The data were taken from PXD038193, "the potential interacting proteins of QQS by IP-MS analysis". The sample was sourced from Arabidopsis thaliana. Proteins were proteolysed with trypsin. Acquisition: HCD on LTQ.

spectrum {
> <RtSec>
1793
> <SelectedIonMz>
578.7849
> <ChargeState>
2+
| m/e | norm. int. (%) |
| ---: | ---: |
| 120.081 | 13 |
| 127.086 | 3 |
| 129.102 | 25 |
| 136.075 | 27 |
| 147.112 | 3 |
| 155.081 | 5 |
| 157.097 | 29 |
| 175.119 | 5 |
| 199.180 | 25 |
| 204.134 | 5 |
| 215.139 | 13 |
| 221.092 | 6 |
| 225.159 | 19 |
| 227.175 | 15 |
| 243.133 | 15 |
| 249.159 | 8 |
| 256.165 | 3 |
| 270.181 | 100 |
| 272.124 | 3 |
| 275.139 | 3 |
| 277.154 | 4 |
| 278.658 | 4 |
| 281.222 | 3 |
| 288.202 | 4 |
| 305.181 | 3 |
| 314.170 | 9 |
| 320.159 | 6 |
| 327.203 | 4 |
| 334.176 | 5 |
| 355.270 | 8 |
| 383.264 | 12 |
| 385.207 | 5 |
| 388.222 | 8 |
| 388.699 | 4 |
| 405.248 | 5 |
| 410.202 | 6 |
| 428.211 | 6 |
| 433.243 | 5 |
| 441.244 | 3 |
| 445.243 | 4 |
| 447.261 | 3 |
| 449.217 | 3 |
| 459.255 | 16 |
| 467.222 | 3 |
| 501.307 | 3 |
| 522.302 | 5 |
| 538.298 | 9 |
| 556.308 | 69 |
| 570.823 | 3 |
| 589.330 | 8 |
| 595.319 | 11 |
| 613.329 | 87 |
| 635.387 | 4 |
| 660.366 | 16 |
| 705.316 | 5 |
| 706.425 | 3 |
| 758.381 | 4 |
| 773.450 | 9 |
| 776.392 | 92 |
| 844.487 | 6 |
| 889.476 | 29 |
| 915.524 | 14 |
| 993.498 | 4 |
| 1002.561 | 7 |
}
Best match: YGDDALAIYR
Confidence: high
Formula: C52H77N13O17
Intensity explained: 6%
Cleavages seen: 6 of 9
Observed mass: 1155.555 Da
Residues the ladder does not order: A7-Y9
Peak annotations:
- immonium Y, 136.075
- b2, 221.092
- y1, 175.119
- y4, 522.302
- y9, 993.498
- y5, 635.387
- y6, 706.425